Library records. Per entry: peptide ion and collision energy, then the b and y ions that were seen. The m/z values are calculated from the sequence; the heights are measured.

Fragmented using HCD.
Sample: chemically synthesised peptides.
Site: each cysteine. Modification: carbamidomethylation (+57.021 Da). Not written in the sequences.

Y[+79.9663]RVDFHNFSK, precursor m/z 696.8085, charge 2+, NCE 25
147.113 9 y_1
234.145 33 y_2
381.213 39 y_3
400.138 8 b_2
449.684 13 b_6^2
495.256 41 y_4
499.206 5 b_3
506.705 88 b_7^2
580.240 90 b_8^2
614.233 100 b_4
623.756 91 b_9^2
632.315 25 y_5
761.302 23 b_5
779.383 68 y_6
894.410 9 y_7
898.361 50 b_6
993.479 9 y_8
1012.404 35 b_7
1159.472 34 b_8

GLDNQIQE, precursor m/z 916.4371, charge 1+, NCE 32
171.113 21 b_2
276.119 22 y_2
286.140 26 b_3
389.203 10 y_3
400.183 44 b_4
528.241 100 b_5
641.325 43 b_6
769.384 12 b_7

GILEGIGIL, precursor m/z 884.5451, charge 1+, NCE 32
132.102 4 y_1
171.113 51 b_2
245.186 9 y_2
284.197 60 b_3
302.207 10 y_3
413.239 35 b_4
470.261 100 b_5
583.345 32 b_6
601.356 7 y_6
640.366 53 b_7
753.451 11 b_8

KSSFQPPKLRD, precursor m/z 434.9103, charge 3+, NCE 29
134.045 1 y_1
216.134 2 b_2
289.650 2 b_5^2
290.146 3 y_2
314.692 4 y_5^2
363.219 48 y_6^2
403.230 5 y_3
427.248 3 y_7^2
450.235 6 b_4
500.782 7 y_8^2
531.325 6 y_4
544.298 27 y_9^2
578.293 7 b_5
587.814 100 y_10^2
628.378 33 y_5
725.430 75 y_6
853.489 5 y_7

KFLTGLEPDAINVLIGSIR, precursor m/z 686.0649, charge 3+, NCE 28
175.119 5 y_1
273.174 1 y_5^2
288.203 3 y_2
329.716 3 y_6^2
375.235 10 y_3
389.255 3 b_3
432.257 75 y_4
490.302 3 b_4
501.269 5 b_9^2
536.787 13 b_10^2
545.341 85 y_5
547.324 3 b_5
593.329 9 b_11^2
634.372 9 y_12^2
650.351 31 b_12^2
658.425 100 y_6
660.408 15 b_6
699.885 37 b_13^2
756.427 6 b_14^2
757.493 26 y_7
789.451 33 b_7
871.536 54 y_8
984.620 4 y_9
1001.530 8 b_9
1072.567 49 b_10
1185.651 20 b_11
1299.694 12 b_12
1398.763 4 b_13

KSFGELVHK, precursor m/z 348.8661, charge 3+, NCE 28
142.589 5 y_2^2
147.113 17 y_1
192.124 9 y_3^2
216.134 7 b_2
248.666 15 y_4^2
275.137 2 b_5^2
284.172 100 y_2
341.698 5 y_6^2
363.203 7 b_3
383.240 62 y_3
415.232 12 y_7^2
420.224 20 b_4
449.743 5 b_8^2
458.748 14 y_8^2
496.324 35 y_4
549.267 32 b_5
625.367 9 y_5
662.351 9 b_6
682.388 60 y_6
829.457 4 y_7

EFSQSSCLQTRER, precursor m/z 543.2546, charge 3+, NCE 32
175.119 6 y_1
277.118 4 b_2
281.159 1 y_4^2
345.188 2 y_5^2
401.730 4 y_6^2
481.745 8 y_7^2
525.261 35 y_8^2
568.777 100 y_9^2
632.807 28 y_10^2
676.323 90 y_11^2
749.857 6 y_12^2

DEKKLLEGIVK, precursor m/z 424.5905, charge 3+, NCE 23
147.113 32 y_1
245.077 19 b_2
246.181 9 y_2
307.679 7 b_5^2
329.710 7 y_6^2
359.265 2 y_3
364.221 15 b_6^2
386.252 100 y_7^2
416.287 34 y_4
428.742 8 b_7^2
450.300 7 y_8^2
457.253 3 b_8^2
501.267 7 b_4
513.795 20 b_9^2
514.347 51 y_9^2
545.329 36 y_5
563.329 24 b_10^2
578.869 8 y_10^2
614.351 6 b_5
658.413 13 y_6
771.497 4 y_7
913.499 3 b_8
1026.583 6 b_9

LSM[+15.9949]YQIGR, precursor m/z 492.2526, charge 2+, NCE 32
175.119 18 y_1
201.123 25 b_2
232.140 35 y_2
345.224 32 y_3
348.159 10 b_3
392.195 18 y_6^2
435.711 6 y_7^2
473.283 39 y_4
636.346 100 y_5
783.382 33 y_6
870.414 44 y_7